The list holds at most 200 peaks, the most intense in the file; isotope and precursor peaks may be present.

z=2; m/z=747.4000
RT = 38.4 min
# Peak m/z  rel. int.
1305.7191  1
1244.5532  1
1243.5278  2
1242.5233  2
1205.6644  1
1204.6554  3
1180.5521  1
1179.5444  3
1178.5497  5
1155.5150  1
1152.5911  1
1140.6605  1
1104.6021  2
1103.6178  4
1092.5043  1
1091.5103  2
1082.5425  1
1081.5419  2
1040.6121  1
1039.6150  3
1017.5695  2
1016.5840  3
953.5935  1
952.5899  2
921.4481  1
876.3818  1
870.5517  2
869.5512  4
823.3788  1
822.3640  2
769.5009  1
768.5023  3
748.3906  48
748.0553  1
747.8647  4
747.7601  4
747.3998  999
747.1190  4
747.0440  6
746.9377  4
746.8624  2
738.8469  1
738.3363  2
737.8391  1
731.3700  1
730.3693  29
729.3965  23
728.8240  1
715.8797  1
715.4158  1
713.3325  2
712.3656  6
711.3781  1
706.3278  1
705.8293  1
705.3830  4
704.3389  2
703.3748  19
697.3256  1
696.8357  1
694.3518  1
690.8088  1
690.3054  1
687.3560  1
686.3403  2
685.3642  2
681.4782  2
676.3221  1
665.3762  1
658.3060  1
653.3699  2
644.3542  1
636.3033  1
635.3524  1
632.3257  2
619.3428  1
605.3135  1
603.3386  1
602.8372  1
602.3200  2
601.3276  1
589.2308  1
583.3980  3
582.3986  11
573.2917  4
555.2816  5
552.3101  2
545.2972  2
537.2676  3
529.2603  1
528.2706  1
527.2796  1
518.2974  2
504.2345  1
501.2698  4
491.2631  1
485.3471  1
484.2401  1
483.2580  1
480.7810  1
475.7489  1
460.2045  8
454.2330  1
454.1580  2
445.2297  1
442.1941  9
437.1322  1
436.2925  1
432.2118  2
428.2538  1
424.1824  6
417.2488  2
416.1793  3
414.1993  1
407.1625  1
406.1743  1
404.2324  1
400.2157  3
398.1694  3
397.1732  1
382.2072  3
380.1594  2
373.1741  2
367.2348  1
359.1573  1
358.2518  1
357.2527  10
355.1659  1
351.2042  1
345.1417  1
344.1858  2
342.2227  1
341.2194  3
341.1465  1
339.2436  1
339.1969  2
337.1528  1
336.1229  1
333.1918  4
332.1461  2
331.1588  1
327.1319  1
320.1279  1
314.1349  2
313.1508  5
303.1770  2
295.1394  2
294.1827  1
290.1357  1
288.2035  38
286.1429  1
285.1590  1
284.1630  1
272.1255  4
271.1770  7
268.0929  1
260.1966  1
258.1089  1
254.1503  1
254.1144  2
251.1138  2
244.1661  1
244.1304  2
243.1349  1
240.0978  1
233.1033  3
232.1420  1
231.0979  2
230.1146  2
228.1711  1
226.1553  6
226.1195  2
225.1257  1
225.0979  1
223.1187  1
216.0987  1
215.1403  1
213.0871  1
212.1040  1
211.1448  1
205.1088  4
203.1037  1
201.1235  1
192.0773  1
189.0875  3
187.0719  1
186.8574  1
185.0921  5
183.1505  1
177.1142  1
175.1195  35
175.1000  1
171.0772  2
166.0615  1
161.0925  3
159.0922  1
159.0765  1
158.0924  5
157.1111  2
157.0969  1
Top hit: TSTTSM(+15.99)TSVPKPLK (near certain)
PTMs: oxidation on M6
Formula: C63H112N16O23S
Error: +3.2 ppm
Explained intensity: 69%
Backbone bonds with an ion: 11 of 13
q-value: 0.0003
Organism: Bombyx mori
Measured neutral mass: 1492.785 Da
Order not fixed by the main ion series: T1-S2, L13-K14
Explained peaks: 161.0925 -> a2+ | 171.0772 -> b2-H2O+ | 189.0875 -> b2+ | 260.1966 -> y2+ | 272.1255 -> b3-H2O+ | 290.1357 -> b3+ | 357.2527 -> y3+ | 373.1741 -> b4-H2O+ | 460.2045 -> b5-H2O+ | 485.3471 -> y4+ | 552.3101 -> y10++ | 582.3986 -> y5+ | 583.3980 -> y5+ isotope | 602.8372 -> y11++ | 603.3386 -> y11++ isotope | 644.3542 -> y12-H2O++ | 653.3699 -> y12++ | 681.4782 -> y6+ | 747.3998 -> parent++ | 768.5023 -> y7+ | 769.5009 -> y7+ isotope | 869.5512 -> y8+ | 870.5517 -> y8+ isotope | 952.5899 -> y9-CH4SO+ | 953.5935 -> y9-CH4SO+ isotope | 1016.5840 -> y9+ | 1039.6150 -> y10-CH4SO+ | 1040.6121 -> y10-CH4SO+ isotope | 1103.6178 -> y10+ | 1140.6605 -> y11-CH4SO+ | 1204.6554 -> y11+ | 1205.6644 -> y11+ isotope | 1305.7191 -> y12+

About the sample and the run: Taxonomy: Bombyx mori. Sample details: material: whole animal; time: pupa, day 3 post-pupation; stage: pupa. The proteins were cleaved with trypsin. Which instrument and fragmentation? Orbitrap Exploris 480 and HCD.